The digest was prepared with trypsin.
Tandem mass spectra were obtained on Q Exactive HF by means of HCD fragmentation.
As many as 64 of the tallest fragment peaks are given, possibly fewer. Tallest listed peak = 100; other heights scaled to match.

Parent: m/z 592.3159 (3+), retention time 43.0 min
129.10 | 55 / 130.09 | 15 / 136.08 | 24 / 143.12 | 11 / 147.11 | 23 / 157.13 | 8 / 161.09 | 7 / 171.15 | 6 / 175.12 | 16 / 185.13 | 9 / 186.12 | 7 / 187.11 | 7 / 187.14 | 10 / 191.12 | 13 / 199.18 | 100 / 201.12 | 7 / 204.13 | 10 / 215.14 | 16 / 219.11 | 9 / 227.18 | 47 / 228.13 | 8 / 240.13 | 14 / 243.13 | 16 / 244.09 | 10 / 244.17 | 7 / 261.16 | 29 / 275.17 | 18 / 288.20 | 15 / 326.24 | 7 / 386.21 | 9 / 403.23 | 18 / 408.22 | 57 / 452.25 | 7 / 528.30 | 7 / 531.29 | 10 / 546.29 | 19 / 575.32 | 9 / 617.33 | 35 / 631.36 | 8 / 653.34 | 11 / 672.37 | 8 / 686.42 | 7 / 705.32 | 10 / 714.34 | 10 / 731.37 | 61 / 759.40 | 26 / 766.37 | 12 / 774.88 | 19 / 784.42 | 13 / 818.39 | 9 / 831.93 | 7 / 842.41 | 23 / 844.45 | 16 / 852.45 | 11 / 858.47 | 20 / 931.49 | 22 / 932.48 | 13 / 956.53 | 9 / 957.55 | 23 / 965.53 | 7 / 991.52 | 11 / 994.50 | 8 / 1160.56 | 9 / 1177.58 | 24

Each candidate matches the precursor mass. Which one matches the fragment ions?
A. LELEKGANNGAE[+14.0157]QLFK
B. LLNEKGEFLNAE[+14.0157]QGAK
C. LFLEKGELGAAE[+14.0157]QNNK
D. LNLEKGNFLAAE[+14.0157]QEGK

LLNEKGEFLNAE[+14.0157]QGAK, candidate B. Counting the matched b and y ions gives 3 for A, 14 for B, 2 for C and 5 for D.

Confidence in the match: 0.90
Explained peaks:
mz,ion
129.10,y1-H2O
130.09,y1-NH3
147.11,y1
186.12,KG internal
199.18,a2
201.12,y2-NH3
227.18,b2
228.13,LN internal
244.09,NE internal
275.17,y3
386.21,y4-NH3
403.23,y4
452.25,b4-H2O
546.29,y5
617.33,y6
653.34,y12²⁺
714.34,y7-NH3
731.37,y7
766.37,y14-NH3²⁺
774.88,y14²⁺
784.42,b7
844.45,y8
931.49,b8
991.52,y9
1160.56,y11-NH3
1177.58,y11